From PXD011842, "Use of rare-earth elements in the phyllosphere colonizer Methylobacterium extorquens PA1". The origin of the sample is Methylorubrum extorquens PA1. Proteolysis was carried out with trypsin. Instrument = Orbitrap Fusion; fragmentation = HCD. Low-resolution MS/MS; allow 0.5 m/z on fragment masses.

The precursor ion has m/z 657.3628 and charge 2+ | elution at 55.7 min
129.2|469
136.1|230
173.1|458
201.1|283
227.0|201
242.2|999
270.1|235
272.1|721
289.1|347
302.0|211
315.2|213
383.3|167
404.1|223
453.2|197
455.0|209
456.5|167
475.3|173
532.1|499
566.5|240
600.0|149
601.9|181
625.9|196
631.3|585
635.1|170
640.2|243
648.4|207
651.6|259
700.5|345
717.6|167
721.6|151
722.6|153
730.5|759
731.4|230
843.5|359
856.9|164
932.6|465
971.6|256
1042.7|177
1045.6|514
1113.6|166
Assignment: SLAAQLVVGADGGR (99%)
PTMs: none
Molecular formula: C55H96N18O19
Monoisotopic mass: 1312.7099 Da
Precursor mass error: +0.9 ppm
Intensity explained: 50%
Bond coverage: 10 of 13
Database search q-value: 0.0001
Protein: Ubiquinone biosynthesis hydroxylase, UbiH/UbiF/VisC/COQ6 family (Mchl_4269, B7L2K1)
Position in protein: 164-177
Protein's organism: Methylorubrum extorquens
Measured neutral mass: 1312.711 Da
Fragment matches: 730.5 y8 | 272.1 b3 | 631.3 y7 | 532.1 y6 | 173.1 a2 | 843.5 y9 | 289.1 y3 | 201.1 b2 | 971.6 y10 | 566.5 b6-H2O | 731.4 y8 M+1 | 404.1 y4 | 315.2 a4 | 648.4 precursor-H2O++ | 453.2 b5-H2O | 1042.7 y11 | 475.3 y5 | 1113.6 y12